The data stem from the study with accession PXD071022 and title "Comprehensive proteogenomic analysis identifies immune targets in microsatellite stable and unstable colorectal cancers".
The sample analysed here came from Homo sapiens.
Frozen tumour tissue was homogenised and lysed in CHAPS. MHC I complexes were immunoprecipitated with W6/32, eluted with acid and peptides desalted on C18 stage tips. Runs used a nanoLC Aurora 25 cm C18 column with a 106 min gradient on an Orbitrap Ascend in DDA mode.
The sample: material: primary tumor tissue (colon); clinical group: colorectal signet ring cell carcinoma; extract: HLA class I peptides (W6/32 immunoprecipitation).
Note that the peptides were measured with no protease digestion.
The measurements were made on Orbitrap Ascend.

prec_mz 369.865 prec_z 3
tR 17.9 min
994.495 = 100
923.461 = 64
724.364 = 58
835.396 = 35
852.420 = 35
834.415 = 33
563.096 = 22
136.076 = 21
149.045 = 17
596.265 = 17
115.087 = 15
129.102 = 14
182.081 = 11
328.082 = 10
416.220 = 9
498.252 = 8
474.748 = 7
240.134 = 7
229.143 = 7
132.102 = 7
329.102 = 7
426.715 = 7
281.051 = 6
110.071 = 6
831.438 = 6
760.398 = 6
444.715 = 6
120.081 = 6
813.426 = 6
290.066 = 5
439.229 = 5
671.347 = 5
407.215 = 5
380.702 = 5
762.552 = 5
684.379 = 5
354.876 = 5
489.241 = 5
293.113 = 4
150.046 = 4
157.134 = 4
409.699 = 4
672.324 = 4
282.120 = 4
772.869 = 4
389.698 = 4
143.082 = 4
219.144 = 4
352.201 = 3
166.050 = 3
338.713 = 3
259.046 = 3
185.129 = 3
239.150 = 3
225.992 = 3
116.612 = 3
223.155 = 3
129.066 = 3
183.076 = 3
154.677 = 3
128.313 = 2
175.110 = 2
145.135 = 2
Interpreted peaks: 182.081 y(1) +Y, 596.265 y(4) +REE, 724.364 y(5) +K, 852.420 y(6) +Q, 426.715 y(6)++, 923.461 y(7) +A, 994.495 y(8) +A, 185.129 b(2) +IA, 293.113 y(2)-H2O, 834.415 y(6)-H2O, 835.396 y(6)-NH3, 489.241 y(8)-NH3++, 157.134 a(2), 115.087 int. AA-CO, 143.082 int. AA, 136.076 imm. Y
Potential peptides: {"IAAQKREEY": "99%"}
Formula: C48H78N14O16 | Intensity explained: 61% | Backbone bonds with an ion: 6 of 8 | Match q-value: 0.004 | Protein: Abnormal spindle-like microcephaly-associated protein (ASPM, Q8IZT6) | Observed mass: 1106.573 Da | Order taken from the database: R6-E8